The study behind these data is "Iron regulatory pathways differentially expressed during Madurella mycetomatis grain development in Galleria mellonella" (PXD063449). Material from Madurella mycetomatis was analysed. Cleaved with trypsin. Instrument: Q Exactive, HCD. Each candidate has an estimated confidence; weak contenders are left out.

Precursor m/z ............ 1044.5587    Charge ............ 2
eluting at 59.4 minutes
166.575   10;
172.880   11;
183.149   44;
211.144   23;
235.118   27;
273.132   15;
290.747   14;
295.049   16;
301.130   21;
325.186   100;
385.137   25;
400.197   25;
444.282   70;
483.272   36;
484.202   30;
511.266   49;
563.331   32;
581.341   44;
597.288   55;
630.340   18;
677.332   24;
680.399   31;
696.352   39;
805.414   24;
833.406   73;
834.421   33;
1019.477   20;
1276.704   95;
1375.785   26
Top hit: TTPINWVPGDDVIVHPSIK, fairly confident, 90%
Modified residues: none | Calculated monoisotopic mass: 2087.1051 Da | Mass error: -1.1 ppm | Explained intensity: 58% | Bond coverage: 5 of 18 | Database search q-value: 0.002 | Precursor neutral mass: 2087.103 Da | Specificity: one end was not made by the enzyme
Ion assignments:
325.186 → internal PIN
385.137 → internal PGDD
400.197 → internal NWV
444.282 → y4
484.202 → internal PGDDV
511.266 → internal PINW
563.331 → y5-H2O
581.341 → y5
597.288 → internal PGDDVI
630.340 → y12-NH3++
680.399 → y6
1276.704 → y12
1375.785 → y13